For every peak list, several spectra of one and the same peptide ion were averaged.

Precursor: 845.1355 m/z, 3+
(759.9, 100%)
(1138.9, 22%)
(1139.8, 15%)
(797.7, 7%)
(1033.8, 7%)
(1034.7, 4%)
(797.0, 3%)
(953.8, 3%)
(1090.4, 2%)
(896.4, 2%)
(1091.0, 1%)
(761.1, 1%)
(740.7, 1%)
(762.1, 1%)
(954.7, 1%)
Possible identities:
1) SGLPLC[Carbamidomethyl]DVVINLAGENILNPLRR | 0.90
Mods: carbamidomethylation on C6 | Matched intensity: 80% | Stretches of unproven order: S1-L3, D7-V9, I10-R23
Assigned peaks: y20+++ (759.9), y14++ (797.0), y17++ (953.8), y18++ (1033.8), y19++ (1090.4), y20++ (1138.9)

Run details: The sample analysed here came from Rattus norvegicus. For these spectra the fragmentation method was CID. Fragment m/z values are accurate only to about 0.5.